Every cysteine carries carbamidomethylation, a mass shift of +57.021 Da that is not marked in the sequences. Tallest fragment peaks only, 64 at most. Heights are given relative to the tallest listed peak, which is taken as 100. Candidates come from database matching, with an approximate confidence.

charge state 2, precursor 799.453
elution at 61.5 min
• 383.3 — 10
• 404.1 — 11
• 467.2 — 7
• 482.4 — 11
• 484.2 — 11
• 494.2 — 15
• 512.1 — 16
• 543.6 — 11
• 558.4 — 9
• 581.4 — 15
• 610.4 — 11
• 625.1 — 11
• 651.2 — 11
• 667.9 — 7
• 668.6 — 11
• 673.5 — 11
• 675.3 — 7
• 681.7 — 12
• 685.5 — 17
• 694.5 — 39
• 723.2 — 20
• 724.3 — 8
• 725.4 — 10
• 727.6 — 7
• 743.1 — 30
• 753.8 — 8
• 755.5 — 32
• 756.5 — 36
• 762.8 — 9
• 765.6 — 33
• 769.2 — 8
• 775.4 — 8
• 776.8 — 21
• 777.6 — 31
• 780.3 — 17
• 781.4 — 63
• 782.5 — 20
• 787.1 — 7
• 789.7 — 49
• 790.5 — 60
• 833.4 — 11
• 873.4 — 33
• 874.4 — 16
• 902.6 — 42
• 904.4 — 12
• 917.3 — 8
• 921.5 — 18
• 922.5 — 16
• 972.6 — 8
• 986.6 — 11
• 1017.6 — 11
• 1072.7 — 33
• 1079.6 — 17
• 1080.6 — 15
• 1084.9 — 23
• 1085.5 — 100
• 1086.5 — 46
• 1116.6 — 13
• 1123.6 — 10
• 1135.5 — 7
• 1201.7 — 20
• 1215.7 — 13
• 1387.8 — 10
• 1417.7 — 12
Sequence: LPSVEGLHAIVVSDR(+6.02)
Confidence in the match: high
Lower-ranked matches: none close
Modified residues: a heavy SILAC label on R15
Calculated monoisotopic mass: 1596.8931 Da
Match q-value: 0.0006
Peak assignments: 383.3 y3 | 482.4 y4 | 581.4 y5 | 651.2 y12(2+) | 694.5 y6 | 743.1 y14(2+) | 765.6 y7 | 790.5 precursor-H2O(2+) | 833.4 b8 | 902.6 y8 | 904.4 b9 | 1017.6 b10 | 1072.7 y10 | 1116.6 b11 | 1201.7 y11 | 1215.7 b12 | 1387.8 y13 | 1417.7 b14

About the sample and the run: The sample was prepared from Mus musculus. Sample conditions: strain: TtT/GF; material: cultured cells; silac mix: vehicle (light) and SB431542 TGFβ receptor I inhibitor (heavy); fraction: fraction 8. Peptides were produced with trypsin as the protease. Instrument used: LTQ Orbitrap. Fragment m/z values are accurate only to about 0.5.